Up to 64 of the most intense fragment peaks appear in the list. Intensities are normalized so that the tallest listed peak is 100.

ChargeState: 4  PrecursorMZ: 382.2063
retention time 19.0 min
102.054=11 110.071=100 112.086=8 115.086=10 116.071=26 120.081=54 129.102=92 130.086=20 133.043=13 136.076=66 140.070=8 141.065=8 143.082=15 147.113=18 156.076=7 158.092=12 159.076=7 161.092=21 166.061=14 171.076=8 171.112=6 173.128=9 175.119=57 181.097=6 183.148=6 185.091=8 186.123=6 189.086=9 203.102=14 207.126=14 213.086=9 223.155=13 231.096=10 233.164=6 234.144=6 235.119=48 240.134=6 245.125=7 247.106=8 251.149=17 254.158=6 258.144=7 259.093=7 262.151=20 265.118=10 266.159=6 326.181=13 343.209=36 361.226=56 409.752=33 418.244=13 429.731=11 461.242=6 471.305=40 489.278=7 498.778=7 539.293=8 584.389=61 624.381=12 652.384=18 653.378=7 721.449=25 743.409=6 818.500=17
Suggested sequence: QGRTLLHC(cam)AAGVSR (prob. 0.90)
Modifications: carbamidomethylation on C8 | Molecular formula: C62H108N24O19S | Calculated mass: 1524.7943 Da | Precursor mass error: +1.2 ppm | Explained intensity: 25% | Observed mass: 1524.796 Da
Assigned peaks:
  110.071 Imm-H
  175.119 y1
  343.209 y3-H2O
  262.151 y2
  652.384 b6-NH3
  133.043 Imm-C(cam)
  418.244 y4
  158.092 a2
  112.086 Imm-R-NH3
  539.293 b5-NH3
  245.125 y2-NH3
  489.278 y5

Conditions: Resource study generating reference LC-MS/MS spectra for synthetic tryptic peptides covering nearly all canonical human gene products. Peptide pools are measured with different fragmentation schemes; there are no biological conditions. The sample: run type: standard. The fragments were produced by HCD. Source: synthetic peptides.